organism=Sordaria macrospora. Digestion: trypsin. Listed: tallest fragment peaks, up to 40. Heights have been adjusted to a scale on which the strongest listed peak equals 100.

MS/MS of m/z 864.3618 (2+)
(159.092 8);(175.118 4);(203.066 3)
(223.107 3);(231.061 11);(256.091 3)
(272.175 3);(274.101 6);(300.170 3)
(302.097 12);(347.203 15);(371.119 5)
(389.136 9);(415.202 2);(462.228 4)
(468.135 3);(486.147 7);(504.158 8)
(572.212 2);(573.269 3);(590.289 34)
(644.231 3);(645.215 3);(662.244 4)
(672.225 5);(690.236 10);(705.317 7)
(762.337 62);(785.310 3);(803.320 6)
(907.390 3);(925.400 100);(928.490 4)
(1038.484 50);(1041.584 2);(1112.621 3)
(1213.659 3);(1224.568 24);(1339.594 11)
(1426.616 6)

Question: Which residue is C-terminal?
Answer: R, that is, arginine.

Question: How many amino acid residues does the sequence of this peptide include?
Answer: 16 residues long.

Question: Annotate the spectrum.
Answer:
175.118 y1 +R
347.203 y3 +AT
462.228 y4 +D
590.289 y6 +GA
705.317 y7 +D
762.337 y8 +G
925.400 y9 +Y
1038.484 y10 +L
1224.568 y11 +W
1339.594 y12 +D
1426.616 y13 +S
231.061 b2 +DD
302.097 b3 +A
504.158 b5 +SD
690.236 b6 +W
803.320 b7 +L
573.269 y6-NH3
907.390 y9-H2O
371.119 b4-H2O
486.147 b5-H2O
672.225 b6-H2O
785.310 b7-H2O
203.066 a2
274.101 a3
662.244 a6
272.175 internal-WL-CO
300.170 internal-WL
159.092 Imm-W

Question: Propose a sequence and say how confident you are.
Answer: DDASDWLYGDGADATR
P(correct): 0.99

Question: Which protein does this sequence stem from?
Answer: Uncharacterized protein (SMACR_08187, A0A8S8ZLK3), residues 726 to 741.

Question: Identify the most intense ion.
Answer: Identity of m/z 925.400: y9 - the last 9 residues (YGDGADATR), charge 1+.

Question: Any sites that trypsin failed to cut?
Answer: Count: 0.

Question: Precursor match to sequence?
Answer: Calculated m/z 864.3608 implies an error of +1.1 ppm.